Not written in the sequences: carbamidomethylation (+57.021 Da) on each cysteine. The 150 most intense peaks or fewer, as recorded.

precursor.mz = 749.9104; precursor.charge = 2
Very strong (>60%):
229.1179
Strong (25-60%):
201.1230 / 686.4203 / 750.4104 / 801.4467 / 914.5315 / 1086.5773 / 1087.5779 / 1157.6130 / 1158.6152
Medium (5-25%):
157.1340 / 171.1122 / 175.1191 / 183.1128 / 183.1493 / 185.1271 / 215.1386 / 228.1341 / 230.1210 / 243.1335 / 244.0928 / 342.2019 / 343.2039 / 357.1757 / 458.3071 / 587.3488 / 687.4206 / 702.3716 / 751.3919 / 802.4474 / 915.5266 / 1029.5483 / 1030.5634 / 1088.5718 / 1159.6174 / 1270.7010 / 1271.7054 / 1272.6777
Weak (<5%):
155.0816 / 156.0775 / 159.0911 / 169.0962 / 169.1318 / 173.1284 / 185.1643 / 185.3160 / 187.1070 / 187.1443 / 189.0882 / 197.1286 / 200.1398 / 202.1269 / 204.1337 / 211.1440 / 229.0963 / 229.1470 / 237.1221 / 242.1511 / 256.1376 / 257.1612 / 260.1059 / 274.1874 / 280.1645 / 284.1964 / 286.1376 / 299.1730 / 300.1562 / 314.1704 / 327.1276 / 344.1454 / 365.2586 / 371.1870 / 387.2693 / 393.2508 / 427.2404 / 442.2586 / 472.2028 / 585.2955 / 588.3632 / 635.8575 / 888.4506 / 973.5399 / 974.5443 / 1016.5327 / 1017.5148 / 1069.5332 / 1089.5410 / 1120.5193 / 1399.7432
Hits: {"VELAGDLDVEALVR": "firm"}
PTMs: none | Precursor mass error: +1.6 ppm | Bond coverage: 13 of 13 | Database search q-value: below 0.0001 | Protein: GTP cyclohydrolase FolE2 2 (folE2-2, Q1LK35) | Neutral mass: 1497.806 Da
Marked peaks: 175.1191 is y1 +R | 274.1874 is y2 +V | 387.2693 is y3 +L | 458.3071 is y4 +A | 587.3488 is y5 +E | 686.4203 is y6 +V | 801.4467 is y7 +D | 914.5315 is y8 +L | 1029.5483 is y9 +D | 1086.5773 is y10 +G | 1157.6130 is y11 +A | 1270.7010 is y12 +L | 635.8575 is y12^2 | 1399.7432 is y13 +E | 229.1179 is b2 +VE | 342.2019 is b3 +L | 257.1612 is y2-NH3 | 201.1230 is a2 | 157.1340 is LA-CO internal | 185.1271 is LA internal | 215.1386 is EL-CO internal | 242.1511 is LAG internal | 243.1335 is EL internal | 244.0928 is AGD internal | 284.1964 is ALV internal | 286.1376 is GDL internal | 300.1562 is VEA internal | 314.1704 is ELA internal | 344.1454 is DLD internal | 357.1757 is LAGD internal | 202.1269 is a2 isotope | 230.1210 is b2 isotope | 343.2039 is b3 isotope | 687.4206 is y6 isotope | 802.4474 is y7 isotope | 915.5266 is y8 isotope | 1087.5779 is y10 isotope | 1088.5718 is y10 2nd isotope | 1158.6152 is y11 isotope | 1159.6174 is y11 2nd isotope | 1271.7054 is y12 isotope

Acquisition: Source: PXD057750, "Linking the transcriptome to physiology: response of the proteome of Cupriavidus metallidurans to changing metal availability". The analysed material came from Cupriavidus metallidurans CH34. Proteins were cut into peptides with trypsin. Fragmentation: HCD; instrument: Orbitrap Exploris 480.